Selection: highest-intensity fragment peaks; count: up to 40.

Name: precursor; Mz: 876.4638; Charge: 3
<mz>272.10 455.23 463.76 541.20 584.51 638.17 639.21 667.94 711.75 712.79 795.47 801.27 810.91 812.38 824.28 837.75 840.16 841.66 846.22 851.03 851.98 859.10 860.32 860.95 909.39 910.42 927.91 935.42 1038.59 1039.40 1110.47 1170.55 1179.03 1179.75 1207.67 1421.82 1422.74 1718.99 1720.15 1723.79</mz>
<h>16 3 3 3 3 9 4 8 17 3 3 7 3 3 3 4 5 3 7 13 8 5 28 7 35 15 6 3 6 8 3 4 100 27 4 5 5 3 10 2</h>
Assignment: (tmt)-RPEAGGGALPQASPTVPPPGSSDPR, 90%
Mods: a TMT 6/10/11-plex tag on the N-terminus
Chemical formula: C110[13C]4H184N33[15N]O37
Calculated mass: 2626.3666 Da
Mass error: +1.1 ppm
Backbone bonds with an ion: 7 of 24
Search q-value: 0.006
Source protein: Puratrophin-1 (PLEKHG4, Q58EX7)
Protein positions: 704-728
Measured neutral mass: 2626.370 Da
Residues whose order the peaks leave open: R1-L9, P10-A12, P14-T15, P18-D23, P24-R25
Explained peaks:
mz,ion
272.10,y2
812.38,y8
909.39,y9
1038.59,b9
667.94,b12^2
1421.82,b13
711.75,b13^2
810.91,b15^2
1718.99,b16
860.32,b16^2
1179.03,b23^2
638.17,y13-18^2
935.42,y20-18^2
851.03,b16-18^2
584.51,a3
910.42,y9 isotope
1422.74,b13 isotope

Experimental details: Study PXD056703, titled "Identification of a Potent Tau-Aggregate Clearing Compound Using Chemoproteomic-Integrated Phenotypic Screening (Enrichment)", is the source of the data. Species of origin: Homo sapiens. The sample: strain: SH-SY5Y; material: cell lysate; extract: streptavidin enrichment of probe-labelled proteins. Digestion of the proteins employed trypsin. Fragment spectra were generated by CID and measured on Orbitrap Fusion Lumos. Fragment masses are of low resolution, good to about 0.5 m/z.